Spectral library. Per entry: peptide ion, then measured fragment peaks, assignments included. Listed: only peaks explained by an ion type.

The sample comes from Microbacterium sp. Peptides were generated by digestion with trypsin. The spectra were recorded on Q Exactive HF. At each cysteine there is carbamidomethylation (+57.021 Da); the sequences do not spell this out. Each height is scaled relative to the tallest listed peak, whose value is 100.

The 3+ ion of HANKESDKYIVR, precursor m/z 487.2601
[
- pico 110.072 intens. 100 (immonium H)
- pico 136.076 intens. 6 (immonium Y)
- pico 175.120 intens. 28 (y1)
- pico 181.108 intens. 7 (a2)
- pico 209.104 intens. 24 (b2)
- pico 274.188 intens. 6 (y2)
- pico 387.271 intens. 23 (y3)
- pico 391.678 intens. 4 (b7²⁺)
- pico 550.337 intens. 44 (y4)
- pico 562.274 intens. 6 (b5-H2O)
- pico 661.856 intens. 5 (y11²⁺)
- pico 678.430 intens. 17 (y5)
- pico 880.486 intens. 13 (y7)
- pico 1009.532 intens. 5 (y8)
]
Reliability: high